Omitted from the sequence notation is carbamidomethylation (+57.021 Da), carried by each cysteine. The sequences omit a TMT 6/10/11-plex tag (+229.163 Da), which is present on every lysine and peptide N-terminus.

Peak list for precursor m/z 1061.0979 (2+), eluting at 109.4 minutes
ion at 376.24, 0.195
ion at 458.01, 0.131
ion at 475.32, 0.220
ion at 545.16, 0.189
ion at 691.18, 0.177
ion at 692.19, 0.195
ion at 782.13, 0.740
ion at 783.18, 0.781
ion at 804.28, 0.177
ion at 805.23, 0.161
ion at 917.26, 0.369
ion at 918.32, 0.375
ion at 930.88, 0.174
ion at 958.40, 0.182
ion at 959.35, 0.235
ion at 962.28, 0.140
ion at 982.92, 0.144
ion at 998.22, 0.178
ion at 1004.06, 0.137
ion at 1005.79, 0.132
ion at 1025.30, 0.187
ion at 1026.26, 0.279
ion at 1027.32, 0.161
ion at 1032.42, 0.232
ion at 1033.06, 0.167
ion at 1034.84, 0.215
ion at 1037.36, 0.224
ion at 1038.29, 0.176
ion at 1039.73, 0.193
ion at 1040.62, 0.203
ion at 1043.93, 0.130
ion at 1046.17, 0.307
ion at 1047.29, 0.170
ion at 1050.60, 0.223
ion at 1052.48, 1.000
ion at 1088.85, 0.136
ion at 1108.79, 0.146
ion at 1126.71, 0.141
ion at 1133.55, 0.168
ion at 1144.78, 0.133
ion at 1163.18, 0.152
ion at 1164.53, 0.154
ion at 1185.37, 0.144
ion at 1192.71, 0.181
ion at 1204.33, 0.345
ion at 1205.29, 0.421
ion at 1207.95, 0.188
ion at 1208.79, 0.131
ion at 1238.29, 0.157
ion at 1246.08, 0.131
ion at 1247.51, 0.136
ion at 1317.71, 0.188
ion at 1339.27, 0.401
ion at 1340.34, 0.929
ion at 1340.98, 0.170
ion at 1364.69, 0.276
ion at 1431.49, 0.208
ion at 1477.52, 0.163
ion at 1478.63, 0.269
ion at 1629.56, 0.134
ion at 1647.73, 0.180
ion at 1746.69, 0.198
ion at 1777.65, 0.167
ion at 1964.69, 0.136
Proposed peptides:
- DLSVNSLMDILSEVK (confidence 99%)
Elemental formula: C87[13C]8H163N19[15N]2O30S | Precursor mass error: +0.4 ppm | Share of listed intensity explained: 18% | Cleavages seen: 10 of 14 | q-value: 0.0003 | Taxon: Mus musculus
Fragment matches: y1+ 376.24; b2+ 458.01; y2+ 475.32; b3+ 545.16; y4+ 691.18; y5+ 804.28; y6+ 917.26; b7+ 958.40; y7+ 1032.42; b9+ 1204.33; b10+ 1317.71; y11+ 1477.52; b13-NH3+ 1629.56

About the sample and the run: The origin of the sample is Mus musculus. Proteolysis was carried out with trypsin. These are CID spectra. The fragment scans are low resolution (about ±0.5 m/z).